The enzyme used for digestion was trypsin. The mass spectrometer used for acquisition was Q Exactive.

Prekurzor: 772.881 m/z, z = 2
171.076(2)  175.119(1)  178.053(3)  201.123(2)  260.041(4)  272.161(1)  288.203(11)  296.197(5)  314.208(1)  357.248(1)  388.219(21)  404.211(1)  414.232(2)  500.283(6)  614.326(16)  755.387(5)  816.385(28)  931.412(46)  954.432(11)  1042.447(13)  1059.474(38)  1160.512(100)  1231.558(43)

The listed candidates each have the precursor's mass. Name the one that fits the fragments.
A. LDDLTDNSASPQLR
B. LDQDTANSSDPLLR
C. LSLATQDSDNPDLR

C fits best. Ion types: b and y; matched: 2 for A, 2 for B and 11 for C.

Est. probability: 99%
Fragment matches: 175.12 [y1], 201.12 [b2], 272.16 [internal SLA], 288.20 [y2], 296.20 [b3-18], 314.21 [b3], 414.23 [internal LATQ], 500.28 [y4], 614.33 [y5], 816.39 [y7], 931.41 [y8], 1042.45 [y9-17], 1059.47 [y9], 1160.51 [y10], 1231.56 [y11]